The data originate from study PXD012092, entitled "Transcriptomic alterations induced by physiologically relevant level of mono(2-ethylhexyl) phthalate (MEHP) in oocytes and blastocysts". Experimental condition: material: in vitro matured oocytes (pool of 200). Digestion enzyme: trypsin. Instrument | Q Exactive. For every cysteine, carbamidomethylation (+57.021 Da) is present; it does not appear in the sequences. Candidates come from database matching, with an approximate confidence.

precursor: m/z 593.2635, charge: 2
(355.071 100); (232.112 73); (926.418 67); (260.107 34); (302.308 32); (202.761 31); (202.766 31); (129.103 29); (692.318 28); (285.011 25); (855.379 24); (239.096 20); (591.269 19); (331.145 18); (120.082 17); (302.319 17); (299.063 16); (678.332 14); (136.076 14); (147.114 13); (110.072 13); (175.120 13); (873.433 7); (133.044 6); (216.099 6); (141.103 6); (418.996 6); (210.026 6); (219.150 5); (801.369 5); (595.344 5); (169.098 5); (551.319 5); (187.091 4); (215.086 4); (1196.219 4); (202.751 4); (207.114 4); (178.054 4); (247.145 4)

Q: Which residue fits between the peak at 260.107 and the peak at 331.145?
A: The separation is 71.038, consistent with alanine (A) at residue mass 71.037.

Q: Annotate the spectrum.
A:
175.12 → y1
591.27 → y5
692.32 → y6
855.38 → y7
926.42 → y8
260.11 → b2
331.15 → b3
133.04 → a1
232.11 → a2
136.08 → imm. Y

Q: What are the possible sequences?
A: CVAYTGNNMR 99%

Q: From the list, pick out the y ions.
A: y1, y5, y6, y7 and y8.

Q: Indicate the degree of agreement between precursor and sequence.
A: Calc. m/z 593.2606, error +4.9 ppm.